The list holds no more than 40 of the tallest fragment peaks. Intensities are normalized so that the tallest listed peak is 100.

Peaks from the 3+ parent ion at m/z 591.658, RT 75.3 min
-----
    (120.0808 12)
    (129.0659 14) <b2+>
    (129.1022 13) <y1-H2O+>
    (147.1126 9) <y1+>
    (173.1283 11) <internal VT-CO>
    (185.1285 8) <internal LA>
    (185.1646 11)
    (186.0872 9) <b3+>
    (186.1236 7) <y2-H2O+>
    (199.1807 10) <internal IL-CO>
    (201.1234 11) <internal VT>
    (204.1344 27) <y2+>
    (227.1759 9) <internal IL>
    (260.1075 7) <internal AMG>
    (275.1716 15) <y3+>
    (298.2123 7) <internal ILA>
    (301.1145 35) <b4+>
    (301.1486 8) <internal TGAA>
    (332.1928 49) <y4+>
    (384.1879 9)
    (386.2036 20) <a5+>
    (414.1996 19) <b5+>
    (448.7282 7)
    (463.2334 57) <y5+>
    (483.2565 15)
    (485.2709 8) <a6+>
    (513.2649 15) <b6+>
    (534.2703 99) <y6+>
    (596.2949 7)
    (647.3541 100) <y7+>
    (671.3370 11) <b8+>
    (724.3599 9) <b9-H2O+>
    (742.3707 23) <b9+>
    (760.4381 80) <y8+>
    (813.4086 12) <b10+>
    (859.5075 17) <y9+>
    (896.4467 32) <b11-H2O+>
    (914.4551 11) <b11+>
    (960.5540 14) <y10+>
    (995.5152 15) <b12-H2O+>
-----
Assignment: AGGDIVTGAATVILAMGAGK
Confidence: 99%
Calculated monoisotopic mass: 1771.9502 Da
Source protein: NADPH-dependent glutamate synthase (gltA, A0A857DIQ5)
Residues: 430-449
Species: Dehalobacter restrictus
Order not fixed by the main ion series: A1-G2, T7-G8

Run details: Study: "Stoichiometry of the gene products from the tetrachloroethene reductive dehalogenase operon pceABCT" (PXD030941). The biological source of the sample is Dehalobacter restrictus. The proteins had been digested by trypsin. MS/MS on Orbitrap Exploris 480, fragmentation by HCD.